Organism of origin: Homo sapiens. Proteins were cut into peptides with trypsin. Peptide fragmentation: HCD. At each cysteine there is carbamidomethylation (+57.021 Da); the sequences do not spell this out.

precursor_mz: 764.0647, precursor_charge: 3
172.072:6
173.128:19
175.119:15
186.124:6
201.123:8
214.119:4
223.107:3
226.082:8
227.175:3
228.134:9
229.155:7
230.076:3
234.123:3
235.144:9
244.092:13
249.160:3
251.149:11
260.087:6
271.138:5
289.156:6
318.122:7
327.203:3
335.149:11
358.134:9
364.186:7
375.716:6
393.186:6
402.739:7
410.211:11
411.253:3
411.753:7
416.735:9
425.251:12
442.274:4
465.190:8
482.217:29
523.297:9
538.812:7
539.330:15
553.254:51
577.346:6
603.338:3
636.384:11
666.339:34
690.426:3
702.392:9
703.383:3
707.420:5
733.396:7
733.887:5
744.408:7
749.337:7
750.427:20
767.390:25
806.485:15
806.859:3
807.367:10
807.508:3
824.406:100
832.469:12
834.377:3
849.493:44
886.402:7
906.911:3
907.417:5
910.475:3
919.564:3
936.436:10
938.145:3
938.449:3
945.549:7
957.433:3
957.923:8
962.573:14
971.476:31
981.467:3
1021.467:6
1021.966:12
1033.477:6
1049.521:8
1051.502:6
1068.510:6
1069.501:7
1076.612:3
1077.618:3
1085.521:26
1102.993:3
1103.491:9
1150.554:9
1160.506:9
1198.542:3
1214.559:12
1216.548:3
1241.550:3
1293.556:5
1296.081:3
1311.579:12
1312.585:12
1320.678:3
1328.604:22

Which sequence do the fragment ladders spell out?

Since the precursor at m/z 764.0647 has charge 3+, its neutral mass is 2289.172 Da.

y series from the C-terminal end, starting value H2O + H+ (19.018):
y1 175.119: +156.101 = R
y2 335.149: +160.030 = C(+57.02)
y3 482.217: +147.068 = F
y4 553.254: +71.037 = A
y5 666.339: +113.085 = L/I
y6 767.390: +101.051 = T
y7 824.406: +57.016 = G
y8 971.476: +147.070 = F
y9 1085.521: +114.045 = N
y10 1214.559: +129.038 = E
y11 1328.604: +114.045 = N
Interval from the last y ion to the full peptide (MH+): 961.58 = residues left unassigned

b series | from N-terminus | start H+ (1.007):
b ion 410.211: +409.204 = residues left unassigned
b ion 523.297: +113.086 = L/I
b ion 636.384: +113.087 = L/I
b ion 750.427: +114.043 = N
b ion 849.493: +99.066 = V
b ion 962.573: +113.080 = L/I
b ion 1076.612: +114.039 = N

Partial sequence: [gap 409.204]LLNVLNENFGTLAFCR. L stands for leucine or isoleucine, which have the same mass.

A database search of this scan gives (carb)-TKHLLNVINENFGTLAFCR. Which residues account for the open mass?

The gap of 409.204 is (carb)-TKH, calculated 409.207.
Its calculated mass is 2289.169 Da, and the precursor gives 2289.172.

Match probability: 0.99
Labelled peaks:
m/z 824.406: y7
m/z 553.254: y4
m/z 849.493: b7
m/z 666.339: y5
m/z 971.476: y8
m/z 482.217: y3
m/z 1085.521: y9
m/z 767.390: y6
m/z 1328.604: y11
m/z 750.427: b6
m/z 175.119: y1
m/z 962.573: b8
m/z 244.092: internal NE
m/z 1312.585: y11-NH3 13C
m/z 1214.559: y10
m/z 1311.579: y11-NH3
m/z 425.251: b7++
m/z 832.469: b7-NH3
m/z 335.149: y2
m/z 636.384: b5
m/z 251.149: internal HL
m/z 410.211: b3
m/z 228.134: internal LN
m/z 523.297: b4
m/z 416.735: b7-NH3++
m/z 358.134: internal NEN
m/z 226.082: internal NE-H2O
m/z 1049.521: b18-H2O++
m/z 465.190: y3-NH3
m/z 318.122: y2-NH3
m/z 733.396: b6-NH3
m/z 538.812: b9++
m/z 945.549: b8-NH3
m/z 375.716: b6++
m/z 186.124: internal NV-CO
m/z 393.186: b3-NH3
m/z 733.887: b12++
m/z 214.119: internal NV
m/z 1077.618: b9 13C
m/z 603.338: b10++
m/z 1076.612: b9
m/z 327.203: internal LNV
m/z 227.175: internal LL